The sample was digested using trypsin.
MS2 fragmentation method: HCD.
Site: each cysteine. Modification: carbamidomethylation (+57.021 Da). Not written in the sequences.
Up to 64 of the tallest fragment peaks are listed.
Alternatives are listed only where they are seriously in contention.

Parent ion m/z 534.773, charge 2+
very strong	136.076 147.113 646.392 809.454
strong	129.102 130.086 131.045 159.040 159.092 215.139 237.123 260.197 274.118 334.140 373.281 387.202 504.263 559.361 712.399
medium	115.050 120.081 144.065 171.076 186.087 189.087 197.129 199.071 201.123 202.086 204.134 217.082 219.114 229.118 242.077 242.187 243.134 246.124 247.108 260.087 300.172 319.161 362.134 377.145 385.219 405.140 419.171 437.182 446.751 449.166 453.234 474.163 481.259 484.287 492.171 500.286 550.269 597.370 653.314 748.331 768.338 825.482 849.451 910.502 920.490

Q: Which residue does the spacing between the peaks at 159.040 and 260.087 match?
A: The two peaks differ by 101.047; this matches threonine (T), residue mass 101.048.

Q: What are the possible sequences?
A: (+43.01)-DTYSWLLK [almost certain, 99%]

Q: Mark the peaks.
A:
y1: 147.113
y2: 260.197
y3: 373.281
y4: 559.361
y5: 646.392
y6: 809.454
y7: 910.502
b1: 159.040
b2: 260.087
y1-18: 129.102
y1-17: 130.086
y2-18: 242.187
y7-18^2: 446.751
b2-18: 242.077
b3-18: 405.140
b4-18: 492.171
a1: 131.045
internal SW-28: 246.124
internal SW: 274.118
internal WL: 300.172
internal SWL: 387.202
internal YSW-18: 419.171
internal YSW: 437.182
internal SWLL: 500.286
internal YSWL: 550.269
Y immonium: 136.076
W immonium: 159.092